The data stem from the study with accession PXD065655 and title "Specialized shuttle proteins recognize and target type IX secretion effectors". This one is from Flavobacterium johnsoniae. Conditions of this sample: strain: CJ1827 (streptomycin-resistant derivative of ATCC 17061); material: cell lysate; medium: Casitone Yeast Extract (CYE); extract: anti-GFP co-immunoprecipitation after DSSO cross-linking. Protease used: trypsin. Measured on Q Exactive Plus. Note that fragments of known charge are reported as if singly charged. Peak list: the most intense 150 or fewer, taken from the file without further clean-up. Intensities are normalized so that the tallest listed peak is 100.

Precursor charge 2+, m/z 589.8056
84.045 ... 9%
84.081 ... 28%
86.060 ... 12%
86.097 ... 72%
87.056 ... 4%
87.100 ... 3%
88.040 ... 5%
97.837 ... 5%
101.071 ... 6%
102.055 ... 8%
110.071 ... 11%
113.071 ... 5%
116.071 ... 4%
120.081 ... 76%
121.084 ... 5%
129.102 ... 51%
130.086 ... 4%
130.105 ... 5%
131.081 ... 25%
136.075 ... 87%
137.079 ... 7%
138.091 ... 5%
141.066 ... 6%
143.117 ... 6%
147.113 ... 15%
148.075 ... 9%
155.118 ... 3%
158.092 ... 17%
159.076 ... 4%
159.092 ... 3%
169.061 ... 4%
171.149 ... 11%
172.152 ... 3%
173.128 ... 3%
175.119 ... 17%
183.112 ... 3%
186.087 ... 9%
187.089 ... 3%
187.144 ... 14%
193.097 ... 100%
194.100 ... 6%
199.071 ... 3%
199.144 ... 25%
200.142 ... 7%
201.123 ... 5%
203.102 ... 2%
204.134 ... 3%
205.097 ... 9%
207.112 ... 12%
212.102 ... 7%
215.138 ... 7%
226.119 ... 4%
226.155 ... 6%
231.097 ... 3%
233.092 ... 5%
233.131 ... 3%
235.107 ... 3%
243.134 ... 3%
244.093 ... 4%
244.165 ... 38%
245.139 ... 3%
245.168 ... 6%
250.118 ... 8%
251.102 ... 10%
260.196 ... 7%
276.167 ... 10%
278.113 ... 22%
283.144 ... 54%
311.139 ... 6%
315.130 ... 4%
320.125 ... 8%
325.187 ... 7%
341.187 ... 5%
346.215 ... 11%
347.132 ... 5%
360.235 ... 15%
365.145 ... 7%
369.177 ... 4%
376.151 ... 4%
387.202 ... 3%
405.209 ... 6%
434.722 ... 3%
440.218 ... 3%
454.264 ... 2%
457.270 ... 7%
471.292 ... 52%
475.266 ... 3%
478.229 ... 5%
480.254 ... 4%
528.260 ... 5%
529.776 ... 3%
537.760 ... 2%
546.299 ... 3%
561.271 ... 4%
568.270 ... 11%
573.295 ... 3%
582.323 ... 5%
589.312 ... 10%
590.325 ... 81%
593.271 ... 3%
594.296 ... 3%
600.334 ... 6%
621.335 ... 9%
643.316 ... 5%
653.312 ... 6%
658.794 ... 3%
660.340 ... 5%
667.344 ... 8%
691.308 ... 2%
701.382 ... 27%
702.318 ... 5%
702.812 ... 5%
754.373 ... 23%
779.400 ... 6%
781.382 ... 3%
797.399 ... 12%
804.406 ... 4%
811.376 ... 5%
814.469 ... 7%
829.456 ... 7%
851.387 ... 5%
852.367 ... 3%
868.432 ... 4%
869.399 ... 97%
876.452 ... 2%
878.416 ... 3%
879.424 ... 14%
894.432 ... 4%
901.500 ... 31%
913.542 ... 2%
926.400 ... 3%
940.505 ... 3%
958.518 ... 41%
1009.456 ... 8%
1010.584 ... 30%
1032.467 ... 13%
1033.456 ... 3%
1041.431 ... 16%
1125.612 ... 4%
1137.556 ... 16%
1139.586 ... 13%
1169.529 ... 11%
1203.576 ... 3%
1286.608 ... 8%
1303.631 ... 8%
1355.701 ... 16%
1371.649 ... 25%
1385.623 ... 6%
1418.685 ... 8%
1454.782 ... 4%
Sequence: (cam)-YGSLTEPNIK [0.85]; or something unlisted [0.15]
Modifications: carbamidomethylation on the N-terminus
Molecular formula: C52H83N13O18
Monoisotopic mass: 1177.5979 Da
Intensity explained: 36%
Source protein: TonB-dependent Receptor Plug Domain (SAMN05444388_10978, A0A1M5S0F2)
Taxon: Flavobacterium johnsoniae
Stretches of unproven order: P7-N8
Labelled peaks:
| m/z | ion |
|---|---|
| 147.113 | y1 |
| 260.196 | y2 |
| 471.292 | y4 |
| 600.334 | y5 |
| 701.382 | y6 |
| 814.469 | y7 |
| 901.500 | y8 |
| 958.518 | y9 |
| 278.113 | b2 |
| 365.145 | b3 |
| 478.229 | b4 |
| 129.102 | y1-H2O |
| 130.086 | y1-NH3 |
| 454.264 | y4-NH3 |
| 582.323 | y5-H2O |
| 940.505 | y9-H2O |
| 347.132 | b3-H2O |
| 561.271 | b5-H2O |
| 193.097 | a1 |
| 250.118 | a2 |
| 325.187 | PNI internal |
| 84.045 | Imm-E-H2O |
| 84.081 | Imm-K-NH3 |
| 86.097 | Imm-L/I |
| 87.056 | Imm-N |
| 102.055 | Imm-E |
| 136.075 | Imm-Y |
| 87.100 | Imm-L/I isotope |
| 130.105 | y1-H2O isotope |
| 137.079 | Imm-Y isotope |
| 194.100 | a1 isotope |